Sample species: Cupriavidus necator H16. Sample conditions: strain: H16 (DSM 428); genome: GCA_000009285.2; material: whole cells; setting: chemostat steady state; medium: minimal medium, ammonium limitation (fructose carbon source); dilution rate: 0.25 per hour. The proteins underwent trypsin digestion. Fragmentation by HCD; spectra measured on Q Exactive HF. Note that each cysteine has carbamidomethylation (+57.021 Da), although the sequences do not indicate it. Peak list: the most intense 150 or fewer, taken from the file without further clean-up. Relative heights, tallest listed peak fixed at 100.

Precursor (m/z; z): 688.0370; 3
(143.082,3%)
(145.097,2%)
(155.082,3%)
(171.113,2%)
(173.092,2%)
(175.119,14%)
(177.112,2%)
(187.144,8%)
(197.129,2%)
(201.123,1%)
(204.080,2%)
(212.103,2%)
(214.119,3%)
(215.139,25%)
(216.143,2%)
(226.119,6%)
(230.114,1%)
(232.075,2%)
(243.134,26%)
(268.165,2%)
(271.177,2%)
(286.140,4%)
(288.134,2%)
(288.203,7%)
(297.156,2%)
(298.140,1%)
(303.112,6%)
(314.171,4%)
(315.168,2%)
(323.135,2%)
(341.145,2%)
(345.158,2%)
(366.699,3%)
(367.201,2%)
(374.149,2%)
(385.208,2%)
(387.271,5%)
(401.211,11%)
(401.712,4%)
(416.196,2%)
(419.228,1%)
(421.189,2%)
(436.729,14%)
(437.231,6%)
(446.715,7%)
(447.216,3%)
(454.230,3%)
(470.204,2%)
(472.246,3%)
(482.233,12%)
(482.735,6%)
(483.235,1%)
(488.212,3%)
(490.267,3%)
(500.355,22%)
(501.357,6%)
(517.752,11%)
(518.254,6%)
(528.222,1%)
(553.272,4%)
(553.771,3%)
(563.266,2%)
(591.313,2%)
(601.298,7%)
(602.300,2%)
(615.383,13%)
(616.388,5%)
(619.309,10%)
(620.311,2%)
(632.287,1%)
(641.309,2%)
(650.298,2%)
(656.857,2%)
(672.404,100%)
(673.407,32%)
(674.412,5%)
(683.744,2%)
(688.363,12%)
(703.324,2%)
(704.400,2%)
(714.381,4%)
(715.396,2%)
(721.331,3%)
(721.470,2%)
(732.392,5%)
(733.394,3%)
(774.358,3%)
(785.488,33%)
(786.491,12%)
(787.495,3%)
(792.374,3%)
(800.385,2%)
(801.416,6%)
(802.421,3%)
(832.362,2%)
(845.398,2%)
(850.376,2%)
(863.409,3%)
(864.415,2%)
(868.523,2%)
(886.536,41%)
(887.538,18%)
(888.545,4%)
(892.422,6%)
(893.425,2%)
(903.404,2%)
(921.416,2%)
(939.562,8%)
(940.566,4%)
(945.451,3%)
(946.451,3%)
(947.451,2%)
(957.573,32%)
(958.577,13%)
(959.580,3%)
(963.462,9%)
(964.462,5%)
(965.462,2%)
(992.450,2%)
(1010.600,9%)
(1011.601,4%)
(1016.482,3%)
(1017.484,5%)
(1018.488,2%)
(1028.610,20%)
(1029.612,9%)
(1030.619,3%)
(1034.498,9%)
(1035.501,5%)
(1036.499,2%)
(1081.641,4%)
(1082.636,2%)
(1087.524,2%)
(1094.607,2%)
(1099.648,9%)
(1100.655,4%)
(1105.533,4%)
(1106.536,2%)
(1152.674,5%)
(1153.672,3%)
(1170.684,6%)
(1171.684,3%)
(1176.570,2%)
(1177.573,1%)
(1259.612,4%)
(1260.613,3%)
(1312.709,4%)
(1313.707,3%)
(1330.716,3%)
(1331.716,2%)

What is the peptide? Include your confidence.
{"IEAGTFLCAAAATLGDLVLR": "99%"}

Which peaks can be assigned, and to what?
672.404	y6
886.536	y8
785.488	y7
673.407	y6 iso1
957.573	y9
243.134	b2
215.139	a2
500.355	y4
1028.610	y10
887.538	y8 iso1
175.119	y1
958.577	y9 iso1
615.383	y5
786.491	y7 iso1
619.309	b6
1034.498	b10
1010.600	y10-H2O
1099.648	y11
963.462	b9
1029.612	y10 iso1
939.562	y9-H2O
288.203	y2
601.298	b6-H2O
501.357	y4 iso1
303.112	CAA internal
1170.684	y12
892.422	b8
732.392	b7
1035.501	b10 iso1
387.271	y3
1152.674	y12-H2O
674.412	y6 iso2
964.462	b9 iso1
616.388	y5 iso1
1312.709	y13-H2O
1100.655	y11 iso1
1081.641	y11-H2O
1011.601	y10-H2O iso1
286.140	LGD internal
940.566	y9-H2O iso1
314.171	b3
888.545	y8 iso2
1259.612	b13-H2O
714.381	b7-H2O
1105.533	b11
1153.672	y12-H2O iso1
1260.613	b13-H2O iso1
1330.716	y13
1171.684	y12 iso1
143.082	AA internal
946.451	b9-H2O iso1
1016.482	b10-H2O
959.580	y9 iso2
945.451	b9-H2O
1030.619	y10 iso2
1313.707	y13-H2O iso1
214.119	AAA internal
787.495	y7 iso2
155.082	AT-H2O internal
454.230	b5-H2O
733.394	b7 iso1
271.177	y2-NH3
1082.636	y11-H2O iso1
374.149	CAAA internal
232.075	CA internal
893.425	b8 iso1
1036.499	b10 iso2
1331.716	y13 iso1
591.313	a6
1106.536	b11 iso1
602.300	b6-H2O iso1
385.208	GDLV internal
1087.524	b11-H2O
171.113	LG internal
216.143	a2 iso1
704.400	a7
656.857	y13-H2O(2+)
173.092	AT internal
204.080	CA-CO internal
212.103	AGT-H2O internal
421.189	FLC internal
145.097	AT-CO internal
620.311	b6 iso1
947.451	b9-H2O iso2
1176.570	b12
315.168	AAAT internal
868.523	y8-H2O
965.462	b9 iso2
345.158	LCA internal
416.196	LCAA internal
1177.573	b12 iso1
230.114	AGT internal
419.228	GTFL internal

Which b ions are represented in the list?
b2, b3, b6, b7, b8, b9, b10, b11 and b12.

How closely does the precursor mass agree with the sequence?
The calculated m/z equals 688.0382; accordingly, the error equals -1.8 ppm.